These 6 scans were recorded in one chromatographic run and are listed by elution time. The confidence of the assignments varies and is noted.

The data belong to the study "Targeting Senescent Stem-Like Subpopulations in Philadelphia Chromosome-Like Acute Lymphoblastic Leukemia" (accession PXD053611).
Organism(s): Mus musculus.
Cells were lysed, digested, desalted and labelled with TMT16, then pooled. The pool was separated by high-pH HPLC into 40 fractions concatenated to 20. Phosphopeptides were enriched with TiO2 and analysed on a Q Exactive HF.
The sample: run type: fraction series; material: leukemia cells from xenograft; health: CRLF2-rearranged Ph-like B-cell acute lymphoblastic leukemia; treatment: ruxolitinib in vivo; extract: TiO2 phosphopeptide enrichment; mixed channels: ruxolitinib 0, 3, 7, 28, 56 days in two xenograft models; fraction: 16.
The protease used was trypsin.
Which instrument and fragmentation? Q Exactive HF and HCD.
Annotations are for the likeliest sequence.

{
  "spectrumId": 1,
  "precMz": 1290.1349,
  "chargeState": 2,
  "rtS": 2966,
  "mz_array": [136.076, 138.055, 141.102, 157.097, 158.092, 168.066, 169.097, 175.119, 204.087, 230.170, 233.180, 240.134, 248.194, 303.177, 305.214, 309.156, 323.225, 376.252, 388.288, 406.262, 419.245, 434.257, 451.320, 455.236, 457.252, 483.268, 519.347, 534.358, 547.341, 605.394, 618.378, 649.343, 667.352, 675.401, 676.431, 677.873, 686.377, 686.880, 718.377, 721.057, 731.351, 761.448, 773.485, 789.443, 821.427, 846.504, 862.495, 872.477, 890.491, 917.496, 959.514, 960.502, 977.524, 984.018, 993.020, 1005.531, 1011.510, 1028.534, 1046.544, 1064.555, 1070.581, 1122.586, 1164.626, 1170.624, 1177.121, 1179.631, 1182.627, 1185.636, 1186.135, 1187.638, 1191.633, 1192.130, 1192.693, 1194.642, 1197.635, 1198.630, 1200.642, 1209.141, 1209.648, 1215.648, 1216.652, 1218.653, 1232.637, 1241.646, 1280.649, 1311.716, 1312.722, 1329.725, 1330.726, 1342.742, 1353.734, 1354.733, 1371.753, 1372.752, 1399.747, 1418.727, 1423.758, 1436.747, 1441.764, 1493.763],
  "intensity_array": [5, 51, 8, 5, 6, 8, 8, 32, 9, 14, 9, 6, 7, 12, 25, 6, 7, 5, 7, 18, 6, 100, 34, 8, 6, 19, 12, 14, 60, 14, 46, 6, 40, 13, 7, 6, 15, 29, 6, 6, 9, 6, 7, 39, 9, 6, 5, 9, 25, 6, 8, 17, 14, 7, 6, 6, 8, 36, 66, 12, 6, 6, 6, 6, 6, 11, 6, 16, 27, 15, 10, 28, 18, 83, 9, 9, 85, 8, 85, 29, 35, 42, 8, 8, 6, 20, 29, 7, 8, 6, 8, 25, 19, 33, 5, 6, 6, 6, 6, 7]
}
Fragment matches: y1 at 175.119, y2 at 303.177, y6 at 731.351, y11 at 1241.646, y13 2+ at 718.377, b1 at 434.257, b2 at 547.341, b3 at 618.378, b4 at 675.401, b5 at 789.443, b6 at 890.491, b7 at 977.524, y1-NH3 at 158.092, y4-CH4SO at 483.268, y6-CH4SO at 667.352, y10-CH4SO at 1064.555, y13-CH4SO at 1371.753, y13-NH3 at 1418.727, y13-CH4SO 2+ at 686.377, b6-H2O at 872.477, b7-H2O at 959.514, b7-NH3 at 960.502, b8-H3PO4 at 1046.544, b11-H3PO4 at 1353.734, a1 at 406.262, a2 at 519.347, a5 at 761.448, a6 at 862.495, intact tag at 305.214
What it could be: {"[TMTpro]-ELAGNTSS[Phospho]PPLSPGRPSPM[Oxidation]QR": "moderate", "[TMTpro]-ELAGNTSSPPLS[Phospho]PGRPSPM[Oxidation]QR": "very low", "[TMTpro]-ELAGNTSSPPLSPGRPS[Phospho]PM[Oxidation]QR": "very low"}
Positional isomers that this scan does not fully resolve.
Observed mass: 2578.255 Da

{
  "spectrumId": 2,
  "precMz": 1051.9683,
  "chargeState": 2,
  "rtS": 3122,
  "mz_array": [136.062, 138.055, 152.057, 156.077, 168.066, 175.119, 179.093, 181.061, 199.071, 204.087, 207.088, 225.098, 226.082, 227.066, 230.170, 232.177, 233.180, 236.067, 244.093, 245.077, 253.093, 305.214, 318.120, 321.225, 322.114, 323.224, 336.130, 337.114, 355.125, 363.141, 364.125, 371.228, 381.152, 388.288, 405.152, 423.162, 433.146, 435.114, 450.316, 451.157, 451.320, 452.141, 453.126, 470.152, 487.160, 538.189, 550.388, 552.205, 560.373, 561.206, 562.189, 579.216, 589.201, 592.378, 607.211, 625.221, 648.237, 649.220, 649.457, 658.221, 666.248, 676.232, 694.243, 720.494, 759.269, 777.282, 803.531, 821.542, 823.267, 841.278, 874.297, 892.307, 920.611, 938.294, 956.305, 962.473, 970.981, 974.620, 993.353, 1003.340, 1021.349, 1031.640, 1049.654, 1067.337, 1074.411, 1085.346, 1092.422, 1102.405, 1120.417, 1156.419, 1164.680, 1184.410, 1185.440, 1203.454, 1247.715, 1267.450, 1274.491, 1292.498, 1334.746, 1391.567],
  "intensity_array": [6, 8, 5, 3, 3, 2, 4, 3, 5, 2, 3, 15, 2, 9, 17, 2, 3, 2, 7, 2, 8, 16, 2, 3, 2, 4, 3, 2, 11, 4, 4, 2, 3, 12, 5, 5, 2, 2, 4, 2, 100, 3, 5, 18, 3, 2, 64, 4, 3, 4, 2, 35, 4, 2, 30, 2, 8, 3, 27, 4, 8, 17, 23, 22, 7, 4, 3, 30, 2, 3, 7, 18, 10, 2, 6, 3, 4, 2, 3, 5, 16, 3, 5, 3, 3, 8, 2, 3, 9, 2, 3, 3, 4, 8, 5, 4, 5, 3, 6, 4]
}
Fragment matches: y1 at 451.320, y2 at 550.388, y3 at 649.457, y4 at 720.494, y5 at 821.542, y6 at 920.611, y7 at 1049.654, y8 at 1164.680, b13 2+ at 777.282, y5-H2O at 803.531, y7-H2O at 1031.640, y9-CH4SO at 1247.715, y10-CH4SO at 1334.746, b2-H3PO4 at 227.066, b3-H3PO4 at 355.125, b4-H3PO4 at 470.152, b5-H3PO4 at 607.211, b6-H3PO4 at 694.243, b7-H3PO4 at 841.278, b8-H3PO4 at 956.305, b9-H3PO4 at 1085.346, b10-H3PO4 at 1184.410, HS-H2O internal at 207.088, HS internal at 225.098, DQ internal at 244.093, DE internal at 245.077, DH internal at 253.093, VTAV internal at 371.228, QDH internal at 381.152, DHSM[Oxidation] internal at 487.160, intact tag at 305.214
What it could be: {"[Acetyl]-S[Phospho]DQDHSM[Oxidation]DEVTAVVK[TMTpro]": "moderate", "[Acetyl]-SDQDHS[Phospho]M[Oxidation]DEVTAVVK[TMTpro]": "very low"}
Positional isomers that this scan does not fully resolve.
Observed mass: 2101.922 Da

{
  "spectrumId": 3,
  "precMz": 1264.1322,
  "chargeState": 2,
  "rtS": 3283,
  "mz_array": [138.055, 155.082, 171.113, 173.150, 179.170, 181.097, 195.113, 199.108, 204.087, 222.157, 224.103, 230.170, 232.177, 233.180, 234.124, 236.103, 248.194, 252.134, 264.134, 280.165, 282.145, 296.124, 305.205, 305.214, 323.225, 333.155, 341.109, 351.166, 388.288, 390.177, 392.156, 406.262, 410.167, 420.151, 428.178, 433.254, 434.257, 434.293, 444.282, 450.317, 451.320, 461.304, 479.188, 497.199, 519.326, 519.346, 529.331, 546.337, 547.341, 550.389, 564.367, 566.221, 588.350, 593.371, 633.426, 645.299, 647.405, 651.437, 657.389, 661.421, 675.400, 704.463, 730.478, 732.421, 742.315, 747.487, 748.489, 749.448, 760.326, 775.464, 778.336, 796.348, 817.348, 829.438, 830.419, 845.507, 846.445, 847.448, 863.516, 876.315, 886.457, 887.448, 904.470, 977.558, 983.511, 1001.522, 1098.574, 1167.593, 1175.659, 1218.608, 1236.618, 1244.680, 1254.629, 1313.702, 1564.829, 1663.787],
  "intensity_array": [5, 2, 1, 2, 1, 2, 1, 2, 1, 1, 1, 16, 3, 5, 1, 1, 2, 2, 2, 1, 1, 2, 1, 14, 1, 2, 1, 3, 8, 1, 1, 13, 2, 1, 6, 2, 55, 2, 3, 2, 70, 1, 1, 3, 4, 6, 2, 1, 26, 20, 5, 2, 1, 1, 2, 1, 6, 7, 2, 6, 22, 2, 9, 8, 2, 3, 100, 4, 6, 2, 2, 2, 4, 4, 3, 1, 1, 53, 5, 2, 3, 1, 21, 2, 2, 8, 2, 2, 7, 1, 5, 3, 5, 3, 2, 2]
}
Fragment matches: y1 at 451.320, y2 at 550.389, y3 at 651.437, y4 at 748.489, y5 at 863.516, y6 at 977.558, y8 at 1175.659, b1 at 434.257, b2 at 547.341, b3 at 675.400, b4 at 732.421, b5 at 847.448, b6 at 904.470, b7 at 1001.522, b8 at 1098.574, y1-NH3 at 434.293, y3-H2O at 633.426, y4-H2O at 730.478, y5-H2O at 845.507, y9-H3PO4 at 1244.680, y13-NH3 at 1663.787, b2-H2O at 529.331, b3-H2O at 657.389, b5-H2O at 829.438, b5-NH3 at 830.419, b6-H2O at 886.457, b6-NH3 at 887.448, b7-H2O at 983.511, b9-H2O at 1167.593, b10-H3PO4 at 1254.629, a1 at 406.262, a2 at 519.346, a3 at 647.405, GP internal at 155.082, PT-CO internal at 171.113, PT-H2O internal at 181.097, PP internal at 195.113, PT internal at 199.108, GPP internal at 252.134, PPS-H2O internal at 264.134, PPS internal at 282.145, PTND internal at 428.178, intact tag at 305.214
What it could be: {"[TMTpro]-ELQGDGPPSS[Phospho]PTNDPTVK[TMTpro]": "high", "[TMTpro]-ELQGDGPPS[Phospho]SPTNDPTVK[TMTpro]": "very low"}
Positional isomers that this scan does not fully resolve.
Observed mass: 2526.250 Da

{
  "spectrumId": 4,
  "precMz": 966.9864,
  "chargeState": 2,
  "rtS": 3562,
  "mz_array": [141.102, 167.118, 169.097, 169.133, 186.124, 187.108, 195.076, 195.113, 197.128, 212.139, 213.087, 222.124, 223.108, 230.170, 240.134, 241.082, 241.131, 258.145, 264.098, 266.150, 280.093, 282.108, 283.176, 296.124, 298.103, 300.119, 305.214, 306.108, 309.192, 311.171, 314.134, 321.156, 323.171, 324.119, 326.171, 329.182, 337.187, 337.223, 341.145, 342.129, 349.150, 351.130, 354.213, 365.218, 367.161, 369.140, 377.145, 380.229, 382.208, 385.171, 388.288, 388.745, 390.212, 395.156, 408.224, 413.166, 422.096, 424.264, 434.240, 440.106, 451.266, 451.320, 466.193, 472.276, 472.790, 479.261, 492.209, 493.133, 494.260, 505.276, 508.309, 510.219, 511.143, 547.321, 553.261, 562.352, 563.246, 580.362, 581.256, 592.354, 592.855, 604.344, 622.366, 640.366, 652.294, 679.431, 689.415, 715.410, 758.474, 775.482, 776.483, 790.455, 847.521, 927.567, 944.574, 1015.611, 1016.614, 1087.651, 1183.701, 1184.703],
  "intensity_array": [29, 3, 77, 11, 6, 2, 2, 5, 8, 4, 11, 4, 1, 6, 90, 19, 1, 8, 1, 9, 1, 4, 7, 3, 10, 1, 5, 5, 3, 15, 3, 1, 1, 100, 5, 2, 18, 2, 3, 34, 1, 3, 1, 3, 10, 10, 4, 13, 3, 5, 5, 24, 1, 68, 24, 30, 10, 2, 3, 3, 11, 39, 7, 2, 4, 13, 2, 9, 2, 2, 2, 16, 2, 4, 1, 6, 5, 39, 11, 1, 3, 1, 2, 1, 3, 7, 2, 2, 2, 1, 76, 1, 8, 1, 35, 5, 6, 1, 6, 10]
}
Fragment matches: y1 at 451.320, y2 at 580.362, y3 at 679.431, y4 at 776.483, y5 at 847.521, y6 at 944.574, y7 at 1015.611, y9 at 1183.701, y9 2+ at 592.354, b3 at 440.106, b4 at 511.143, y2-H2O at 562.352, y4-H2O at 758.474, b2-H3PO4 at 241.082, b3-H3PO4 at 342.129, b3-H2O at 422.096, b4-H3PO4 at 413.166, b4-H2O at 493.133, b5-H3PO4 at 510.219, b6-H3PO4 at 581.256, b7-H3PO4 at 652.294, APA internal at 240.134, PAP internal at 266.150, APAA internal at 311.171, PVE internal at 326.171, PAAP internal at 337.187, PAPV internal at 365.218, PAAPA internal at 408.224, PAAPAA internal at 479.261, PAPVE internal at 494.260, PAAPAP internal at 505.276, intact tag at 305.214, y7 isotope at 1016.614
What it could be: {"[Acetyl]-S[Phospho]ETAPAAPAAPAPVEK[TMTpro]": "high", "[Acetyl]-SET[Phospho]APAAPAAPAPVEK[TMTpro]": "very low"}
Positional isomers that this scan does not fully resolve.
Observed mass: 1931.958 Da

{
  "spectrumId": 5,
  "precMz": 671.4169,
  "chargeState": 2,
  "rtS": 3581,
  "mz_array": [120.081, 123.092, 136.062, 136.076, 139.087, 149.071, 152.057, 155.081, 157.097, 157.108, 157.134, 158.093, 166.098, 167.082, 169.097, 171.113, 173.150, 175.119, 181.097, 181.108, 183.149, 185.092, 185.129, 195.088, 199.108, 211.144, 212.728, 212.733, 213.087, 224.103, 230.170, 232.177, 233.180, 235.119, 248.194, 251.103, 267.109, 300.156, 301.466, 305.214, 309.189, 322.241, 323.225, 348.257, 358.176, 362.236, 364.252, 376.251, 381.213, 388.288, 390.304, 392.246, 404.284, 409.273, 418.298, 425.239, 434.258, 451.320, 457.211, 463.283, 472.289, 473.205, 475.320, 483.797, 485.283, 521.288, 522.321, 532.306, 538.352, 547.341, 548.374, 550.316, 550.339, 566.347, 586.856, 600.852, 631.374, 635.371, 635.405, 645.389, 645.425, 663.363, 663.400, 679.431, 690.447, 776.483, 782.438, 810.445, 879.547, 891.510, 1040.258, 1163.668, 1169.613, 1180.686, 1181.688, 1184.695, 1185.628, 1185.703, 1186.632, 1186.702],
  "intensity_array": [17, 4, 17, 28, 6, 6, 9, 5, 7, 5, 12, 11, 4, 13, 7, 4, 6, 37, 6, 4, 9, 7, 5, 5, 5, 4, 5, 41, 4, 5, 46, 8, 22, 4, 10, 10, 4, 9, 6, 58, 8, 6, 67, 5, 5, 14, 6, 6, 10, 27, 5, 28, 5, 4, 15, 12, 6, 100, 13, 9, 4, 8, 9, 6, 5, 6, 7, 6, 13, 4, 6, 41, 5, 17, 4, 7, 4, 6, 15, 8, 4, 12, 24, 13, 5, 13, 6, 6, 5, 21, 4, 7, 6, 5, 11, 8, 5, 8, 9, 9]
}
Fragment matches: y1 at 451.320, y2 at 566.347, y3 at 679.431, y5 at 879.547, b1 at 392.246, b2 at 463.283, b3 at 550.316, b4 at 663.400, b5 at 776.483, b6 at 891.510, b3-H2O at 532.306, b4-H2O at 645.389, a1 at 364.252, a3 at 522.321, a4 at 635.405, intact tag at 305.214
What it could be: {"[TMTpro]-SASILDK[TMTpro]": "high"}
Observed mass: 1340.819 Da

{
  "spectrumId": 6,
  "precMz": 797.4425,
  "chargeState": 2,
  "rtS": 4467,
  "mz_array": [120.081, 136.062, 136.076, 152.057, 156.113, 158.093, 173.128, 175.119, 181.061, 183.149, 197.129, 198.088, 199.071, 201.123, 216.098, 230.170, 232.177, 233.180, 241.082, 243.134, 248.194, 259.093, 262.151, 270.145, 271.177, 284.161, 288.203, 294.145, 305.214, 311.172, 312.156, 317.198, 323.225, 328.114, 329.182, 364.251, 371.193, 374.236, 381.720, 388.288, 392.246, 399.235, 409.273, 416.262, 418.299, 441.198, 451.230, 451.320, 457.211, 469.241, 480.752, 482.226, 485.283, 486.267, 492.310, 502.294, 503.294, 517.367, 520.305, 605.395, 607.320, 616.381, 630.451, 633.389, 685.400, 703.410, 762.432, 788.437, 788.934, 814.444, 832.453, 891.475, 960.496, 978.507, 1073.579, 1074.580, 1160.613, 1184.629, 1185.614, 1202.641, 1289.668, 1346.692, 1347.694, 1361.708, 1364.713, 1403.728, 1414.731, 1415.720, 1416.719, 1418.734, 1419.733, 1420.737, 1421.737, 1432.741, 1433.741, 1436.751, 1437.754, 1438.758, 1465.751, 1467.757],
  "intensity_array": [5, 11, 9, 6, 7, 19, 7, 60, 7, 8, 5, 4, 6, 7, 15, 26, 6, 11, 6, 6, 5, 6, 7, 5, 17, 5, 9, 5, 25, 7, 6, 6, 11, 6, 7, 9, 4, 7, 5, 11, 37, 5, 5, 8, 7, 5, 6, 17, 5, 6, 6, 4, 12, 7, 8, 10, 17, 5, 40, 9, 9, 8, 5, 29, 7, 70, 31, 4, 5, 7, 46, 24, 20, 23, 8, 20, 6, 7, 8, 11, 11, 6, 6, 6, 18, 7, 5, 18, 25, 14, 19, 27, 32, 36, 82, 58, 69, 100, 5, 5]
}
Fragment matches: y1 at 451.320, y4 at 832.453, y6 at 1074.580, y7 at 1202.641, b1 at 392.246, b2 at 520.305, b3 at 633.389, b4 at 762.432, y4-H2O at 814.444, y7-H2O at 1184.629, y7-NH3 at 1185.614, b2-H2O at 502.294, a1 at 364.251, a2 at 492.310, a3 at 605.395, precursor-H2O 2+ at 788.437, precursor-NH3 2+ at 788.934, intact tag at 305.214
What it could be: {"[TMTpro]-SQLET[Phospho]SLK[TMTpro]": "low", "[TMTpro]-SQLETS[Phospho]LK[TMTpro]": "low"}
Positional isomers that this scan does not fully resolve.
Observed mass: 1592.870 Da